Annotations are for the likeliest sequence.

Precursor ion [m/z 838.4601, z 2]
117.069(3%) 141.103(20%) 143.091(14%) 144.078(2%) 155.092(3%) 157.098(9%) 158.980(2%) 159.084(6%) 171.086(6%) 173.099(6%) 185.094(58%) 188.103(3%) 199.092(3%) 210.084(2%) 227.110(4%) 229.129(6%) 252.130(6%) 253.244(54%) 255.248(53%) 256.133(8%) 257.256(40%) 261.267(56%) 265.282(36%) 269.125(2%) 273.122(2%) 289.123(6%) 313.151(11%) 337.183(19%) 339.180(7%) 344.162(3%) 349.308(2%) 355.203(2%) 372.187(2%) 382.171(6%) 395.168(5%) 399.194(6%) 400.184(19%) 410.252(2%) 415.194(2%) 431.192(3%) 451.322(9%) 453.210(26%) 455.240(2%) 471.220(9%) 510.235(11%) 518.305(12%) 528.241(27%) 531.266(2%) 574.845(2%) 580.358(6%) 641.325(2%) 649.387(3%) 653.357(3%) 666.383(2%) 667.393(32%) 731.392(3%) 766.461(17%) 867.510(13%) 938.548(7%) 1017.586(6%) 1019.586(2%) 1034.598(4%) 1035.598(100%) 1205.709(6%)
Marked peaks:
y7	1035.60
b2	185.09
y3	667.39
b7	528.24
b6-18	453.21
b5	400.18
y4	766.46
y5	867.51
y7^2	518.31
b7-18	510.24
b4	313.15
a2	157.10
b6	471.22
y1	451.32
b3	256.13
y6	938.55
b5-18	382.17
y7-18	1017.59
y2	580.36
y9	1205.71
y3-18	649.39
b8	641.33
y8^2	574.85
a5	372.19
int(GSAG)	273.12
Match: (ac)-AAAGSAGLPATVSEK(tmtpro)
Confidence: very strong, 99%
Modified residues: acetylation on the N-terminus and a TMTpro tag on K15 | Precursor mass error: -3.4 ppm | Intensity explained: 50% | Bond coverage: 13 of 14 | Species: Cricetulus griseus

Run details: Sample organism: Cricetulus griseus. Experimental condition: run type: fraction series; strain: CHO-K1 GS; material: cells; extract: tryptic peptides, high pH reversed-phase fraction; fraction: fraction 2. Proteins were digested with trypsin. For these measurements the instrument was timsTOF Pro.